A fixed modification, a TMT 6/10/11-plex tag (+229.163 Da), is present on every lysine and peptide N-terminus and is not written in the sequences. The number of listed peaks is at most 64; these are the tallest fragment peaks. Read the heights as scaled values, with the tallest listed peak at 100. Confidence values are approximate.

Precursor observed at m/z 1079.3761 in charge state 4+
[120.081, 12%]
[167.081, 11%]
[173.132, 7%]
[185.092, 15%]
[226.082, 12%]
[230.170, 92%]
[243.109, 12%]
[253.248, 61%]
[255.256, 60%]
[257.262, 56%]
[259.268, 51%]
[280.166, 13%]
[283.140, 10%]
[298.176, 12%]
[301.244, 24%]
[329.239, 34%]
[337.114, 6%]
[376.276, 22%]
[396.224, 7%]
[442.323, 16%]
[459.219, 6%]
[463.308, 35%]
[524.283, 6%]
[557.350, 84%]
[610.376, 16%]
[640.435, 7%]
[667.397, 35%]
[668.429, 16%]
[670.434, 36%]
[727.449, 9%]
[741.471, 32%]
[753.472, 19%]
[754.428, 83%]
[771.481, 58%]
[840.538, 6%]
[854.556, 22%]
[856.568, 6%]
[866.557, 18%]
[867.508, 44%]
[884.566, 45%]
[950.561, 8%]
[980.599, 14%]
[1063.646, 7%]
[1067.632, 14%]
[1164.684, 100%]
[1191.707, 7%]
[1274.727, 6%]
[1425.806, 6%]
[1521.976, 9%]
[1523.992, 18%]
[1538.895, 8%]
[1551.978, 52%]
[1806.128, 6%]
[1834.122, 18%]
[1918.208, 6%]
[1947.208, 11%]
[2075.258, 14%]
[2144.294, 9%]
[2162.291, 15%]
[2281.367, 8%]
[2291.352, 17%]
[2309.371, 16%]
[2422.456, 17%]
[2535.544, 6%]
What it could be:
- VLDLTIPVNKPGQLQSFLLSGTQNQPSLLSGFSK, firm, 99%
Mods: only the fixed ones; Formula: C188[13C]12H328N45[15N]3O56; Cleavages seen: 23 of 33; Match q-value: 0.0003; Residues the ladder does not order: P7-K10, P11-Q13, S20-Q25
Marked peaks:
376.276	y(1)
463.308	y(2)
610.376	y(3)
667.397	y(4)
754.428	y(5)
867.508	y(6)
980.599	y(7)
1067.632	y(8)
1164.684	y(9)
329.239	b(1)
442.323	b(2)
557.350	b(3)
670.434	b(4)
771.481	b(5)
884.566	b(6)
1551.978	b(10)
1834.122	b(13)
1947.208	b(14)
2075.258	b(15)
2162.291	b(16)
2309.371	b(17)
2422.456	b(18)
2535.544	b(19)
1274.727	y(10)-18
753.472	b(5)-18
866.557	b(6)-18
2144.294	b(16)-18
2291.352	b(17)-18
301.244	a(1)
856.568	a(6)
1523.992	a(10)
1806.128	a(13)
2281.367	a(17)
167.081	internal PS-18
185.092	internal PS
243.109	internal QN
280.166	internal PSL-18
283.140	internal PGQ
298.176	internal PSL
396.224	internal PGQL
524.283	internal PGQLQ
668.429	internal PVNK
120.081	imm. F
230.170	intact tag

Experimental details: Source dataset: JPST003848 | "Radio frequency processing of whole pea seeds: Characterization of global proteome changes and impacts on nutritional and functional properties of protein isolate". Organism of origin: Lathyrus oleraceus subsp. oleraceus. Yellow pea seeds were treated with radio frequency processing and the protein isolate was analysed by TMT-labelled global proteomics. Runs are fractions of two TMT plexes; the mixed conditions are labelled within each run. Sample details: material: seed protein isolate. Proteins were subjected to digestion with trypsin. Instrument of acquisition: Q Exactive.